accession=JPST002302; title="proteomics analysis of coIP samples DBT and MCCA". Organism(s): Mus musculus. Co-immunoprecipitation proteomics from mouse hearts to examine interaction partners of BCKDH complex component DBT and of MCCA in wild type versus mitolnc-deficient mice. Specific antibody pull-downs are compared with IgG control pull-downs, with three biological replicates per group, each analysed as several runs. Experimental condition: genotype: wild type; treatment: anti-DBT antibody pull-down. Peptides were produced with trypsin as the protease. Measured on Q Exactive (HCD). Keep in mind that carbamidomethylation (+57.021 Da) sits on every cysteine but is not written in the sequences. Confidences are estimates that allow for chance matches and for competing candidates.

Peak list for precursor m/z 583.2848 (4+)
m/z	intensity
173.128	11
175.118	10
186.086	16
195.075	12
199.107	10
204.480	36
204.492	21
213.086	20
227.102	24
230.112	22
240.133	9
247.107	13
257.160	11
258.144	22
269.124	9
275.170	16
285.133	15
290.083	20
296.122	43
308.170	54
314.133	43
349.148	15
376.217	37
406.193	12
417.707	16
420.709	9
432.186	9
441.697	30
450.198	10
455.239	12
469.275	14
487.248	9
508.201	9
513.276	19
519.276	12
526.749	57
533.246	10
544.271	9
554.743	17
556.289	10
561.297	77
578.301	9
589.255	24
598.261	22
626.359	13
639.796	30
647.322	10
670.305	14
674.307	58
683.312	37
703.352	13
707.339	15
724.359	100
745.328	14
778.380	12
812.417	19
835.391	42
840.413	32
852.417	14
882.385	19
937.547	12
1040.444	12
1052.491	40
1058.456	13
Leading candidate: VAHFTFHPDPESLQYGQTQK (prob. 0.99)
Formula: C106H152N28O32 | Precursor mass error: -1.1 ppm | Matched intensity: 69% | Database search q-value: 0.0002 | Precursor neutral mass: 2329.110 Da
Assignments: y(6) at 724.36, y(5) at 561.30, b(12)-H2O^2+ at 674.31, b(9)^2+ at 526.75, b(3) at 308.17, int(PES) at 314.13, int(PES-H2O) at 296.12, y(7)-NH3 at 835.39, b(9) at 1052.49, b(12)^2+ at 683.31, y(3) at 376.22, b(7) at 840.41, b(11)^2+ at 639.80, int(PE) at 227.10, y(2)-NH3 at 258.14, int(QT) at 230.11, int(PD) at 213.09, a(7) at 812.42, int(GQ) at 186.09, y(2) at 275.17, y(7)-H2O^2+ at 417.71, int(HF) at 285.13, y(6)-NH3 at 707.34, int(QYG) at 349.15, y(7) at 852.42, b(6) at 703.35, b(4) at 455.24, y(2)-H2O at 257.16, int(PE-CO) at 199.11, int(HFTF) at 533.25, int(YGQT) at 450.20, b(5) at 556.29, y(5)-NH3 at 544.27, b(7)^2+ at 420.71, y(4)-NH3 at 487.25